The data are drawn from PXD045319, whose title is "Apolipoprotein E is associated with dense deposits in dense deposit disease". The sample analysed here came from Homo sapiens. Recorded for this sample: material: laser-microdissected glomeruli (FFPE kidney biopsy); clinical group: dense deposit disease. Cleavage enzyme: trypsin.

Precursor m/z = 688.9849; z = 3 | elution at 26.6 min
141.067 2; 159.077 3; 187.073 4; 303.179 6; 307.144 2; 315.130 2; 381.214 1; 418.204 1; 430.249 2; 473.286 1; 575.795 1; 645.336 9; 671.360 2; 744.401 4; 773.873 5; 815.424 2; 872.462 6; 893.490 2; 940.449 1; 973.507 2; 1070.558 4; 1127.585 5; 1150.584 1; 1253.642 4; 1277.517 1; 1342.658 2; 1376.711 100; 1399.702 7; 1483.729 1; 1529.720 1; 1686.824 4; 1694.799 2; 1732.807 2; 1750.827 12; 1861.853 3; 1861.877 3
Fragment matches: 473.29 y4, 645.34 y6 +GD, 744.40 y7 +V, 815.42 y8 +A, 872.46 y9 +G, 973.51 y10 +T, 1070.56 y11 +P, 1127.59 y12 +G, 1342.66 y14 +NT, 1399.70 y15 +G, 773.87 y16^2 +M[+15.9949], 1750.83 y18 +GF, 187.07 b2 +GE, 315.13 b3 +Q, 1529.72 y16-NH3, 1686.82 y18-CH4SO, 1732.81 y18-H2O, 1861.85 y19-NH3, 159.08 a2
Best candidate: GEQGFM[+15.9949]GNTGPTGAVGDRGP[+15.9949]K, 70%; another sequence or form, 30%